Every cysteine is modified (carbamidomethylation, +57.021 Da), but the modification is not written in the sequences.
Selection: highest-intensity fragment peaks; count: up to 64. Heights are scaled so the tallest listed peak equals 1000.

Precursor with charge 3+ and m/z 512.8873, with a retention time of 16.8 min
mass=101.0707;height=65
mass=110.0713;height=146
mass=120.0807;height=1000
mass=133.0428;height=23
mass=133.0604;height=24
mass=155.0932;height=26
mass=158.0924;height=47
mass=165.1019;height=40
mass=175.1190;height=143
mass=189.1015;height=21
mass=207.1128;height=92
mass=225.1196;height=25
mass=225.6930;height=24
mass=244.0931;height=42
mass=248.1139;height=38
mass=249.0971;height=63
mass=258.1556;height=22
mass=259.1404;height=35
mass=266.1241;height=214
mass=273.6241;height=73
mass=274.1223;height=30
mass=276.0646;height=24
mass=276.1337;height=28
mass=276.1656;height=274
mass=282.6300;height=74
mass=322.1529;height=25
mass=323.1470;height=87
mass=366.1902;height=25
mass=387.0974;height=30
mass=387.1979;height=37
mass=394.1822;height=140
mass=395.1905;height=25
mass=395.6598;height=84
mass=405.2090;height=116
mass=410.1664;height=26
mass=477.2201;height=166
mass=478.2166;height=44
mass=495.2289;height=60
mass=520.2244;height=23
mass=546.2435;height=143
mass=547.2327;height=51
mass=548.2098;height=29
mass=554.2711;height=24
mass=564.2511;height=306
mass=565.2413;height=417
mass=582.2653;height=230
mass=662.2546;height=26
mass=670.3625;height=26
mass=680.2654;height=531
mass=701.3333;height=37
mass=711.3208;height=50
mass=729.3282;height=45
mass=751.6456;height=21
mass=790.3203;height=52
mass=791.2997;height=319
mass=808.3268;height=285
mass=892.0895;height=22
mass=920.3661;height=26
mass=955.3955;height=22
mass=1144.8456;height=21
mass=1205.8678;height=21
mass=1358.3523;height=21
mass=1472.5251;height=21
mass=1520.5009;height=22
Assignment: HQGATSFQDCETR (confidence 99%)
Elemental formula: C61H93N21O24S
Explained intensity: 87%
Bonds covered: 11 of 12
Neutral mass: 1535.640 Da
What each peak is: y1 = 175.1190, y2 = 276.1656, y3 = 405.2090, y4 = 565.2413, y5 = 680.2654, y6 = 808.3268, y7 = 955.3955, b2 = 266.1241, b3 = 323.1470, b4 = 394.1822, b5 = 495.2289, b6 = 582.2653, b7 = 729.3282, y1-NH3 = 158.0924, y2-H2O = 258.1556, y2-NH3 = 259.1404, y3-H2O = 387.1979, y4-H2O = 547.2327, y4-NH3 = 548.2098, y4-H2O^2 = 274.1223, y5-H2O = 662.2546, y6-H2O = 790.3203, y6-NH3 = 791.2997, y6-H2O^2 = 395.6598, b2-H2O = 248.1139, b2-NH3 = 249.0971, b5-H2O = 477.2201, b6-H2O = 564.2511, b6-H2O^2 = 282.6300, b7-H2O = 711.3208, a4 = 366.1902, a6 = 554.2711, a7 = 701.3333, internal QD = 244.0931, internal DC = 276.0646, internal FQ = 276.1337, imm. Q = 101.0707, imm. H = 110.0713, imm. F = 120.0807, imm. C(cam) = 133.0428

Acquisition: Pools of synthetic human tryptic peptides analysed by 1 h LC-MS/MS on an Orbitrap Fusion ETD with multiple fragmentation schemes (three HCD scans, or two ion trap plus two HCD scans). The sample: run type: standard. For these spectra the fragmentation method was HCD. No biological sample was used; the peptides were synthesised.